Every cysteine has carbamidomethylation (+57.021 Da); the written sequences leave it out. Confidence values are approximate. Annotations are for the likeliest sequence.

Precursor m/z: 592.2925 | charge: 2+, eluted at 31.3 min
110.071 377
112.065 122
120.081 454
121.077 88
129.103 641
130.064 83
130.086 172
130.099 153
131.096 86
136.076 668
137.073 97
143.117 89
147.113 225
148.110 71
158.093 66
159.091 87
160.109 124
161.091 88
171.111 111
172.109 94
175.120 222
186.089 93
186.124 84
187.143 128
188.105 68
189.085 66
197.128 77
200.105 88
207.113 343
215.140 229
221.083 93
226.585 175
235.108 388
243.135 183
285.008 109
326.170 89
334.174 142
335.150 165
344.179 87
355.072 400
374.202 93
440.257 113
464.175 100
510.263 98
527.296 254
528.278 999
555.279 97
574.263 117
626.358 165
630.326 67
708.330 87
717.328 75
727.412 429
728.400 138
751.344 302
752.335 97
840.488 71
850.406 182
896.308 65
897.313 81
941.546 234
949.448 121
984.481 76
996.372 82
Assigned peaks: 136.076 (Imm-Y), 235.108 (b2), 207.113 (a2), 751.344 (y6), 175.120 (y1), 850.406 (y7), 335.150 (y2), 334.174 (b3), 158.093 (y1-17)
Leading candidate: YAVVTLSDCR
Certainty: firm, 99%
Formula: C50H82N14O17S
Precursor error: +0.1 ppm
Backbone bonds with an ion: 5 of 9
Precursor neutral mass: 1182.570 Da
Residues the ladder does not order: Y1-A2, T5-D8

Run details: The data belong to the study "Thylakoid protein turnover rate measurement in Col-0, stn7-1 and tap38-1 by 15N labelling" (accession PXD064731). Sample species: Arabidopsis thaliana. Sample details: strain: Col-0; genotype: wild type; treatment: 15N metabolic labelling. Proteolysis was carried out with trypsin. The fragmentation method was HCD, and the measurements were made on Orbitrap Exploris 240.